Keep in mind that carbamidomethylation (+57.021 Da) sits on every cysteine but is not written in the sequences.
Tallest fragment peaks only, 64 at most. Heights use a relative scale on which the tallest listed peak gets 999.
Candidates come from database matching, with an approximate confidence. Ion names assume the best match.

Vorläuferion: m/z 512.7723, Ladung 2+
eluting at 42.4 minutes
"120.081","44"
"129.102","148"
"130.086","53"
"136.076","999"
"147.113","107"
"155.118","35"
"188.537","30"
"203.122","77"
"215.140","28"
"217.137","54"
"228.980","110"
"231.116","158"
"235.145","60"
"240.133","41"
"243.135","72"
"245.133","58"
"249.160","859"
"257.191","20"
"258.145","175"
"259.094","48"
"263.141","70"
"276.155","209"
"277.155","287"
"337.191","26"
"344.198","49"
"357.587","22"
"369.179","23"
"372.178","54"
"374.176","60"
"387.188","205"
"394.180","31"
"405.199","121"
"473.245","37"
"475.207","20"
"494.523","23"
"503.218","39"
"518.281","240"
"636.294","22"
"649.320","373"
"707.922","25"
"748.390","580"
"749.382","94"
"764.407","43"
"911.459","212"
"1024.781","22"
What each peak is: [(147.113, "y1"), (276.155, "y2"), (405.199, "y3"), (518.281, "y4"), (649.320, "y5"), (748.390, "y6"), (911.459, "y7"), (277.155, "b2"), (749.382, "b6"), (129.102, "y1-H2O"), (130.086, "y1-NH3"), (258.145, "y2-H2O"), (387.188, "y3-H2O"), (249.160, "a2"), (203.122, "int(VM-CO)"), (215.140, "int(LE-CO)"), (217.137, "int(ML-CO)"), (231.116, "int(VM)"), (235.145, "int(YV-CO)"), (243.135, "int(LE)"), (245.133, "int(ML)"), (259.094, "int(EE)"), (263.141, "int(YV)"), (344.198, "int(VML)"), (372.178, "int(LEE)"), (374.176, "int(MLE)"), (394.180, "int(YVM)"), (473.245, "int(VMLE)"), (503.218, "int(MLEE)"), (136.076, "immonium Y")]
Best match: LYVMLEEK (very high, 99%)
Elemental formula: C47H77N9O14S
Calculated monoisotopic mass: 1023.5311 Da
Mass error: -1.0 ppm
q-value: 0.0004
Observed mass: 1023.530 Da
Order not shown by the fragments: none

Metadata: Conditions of this sample: organism: Metallosphaera javensis; material: whole cells; treatment: none (host monoculture). enzyme=trypsin. Mass spectrometer Orbitrap Exploris 480, fragmentation HCD.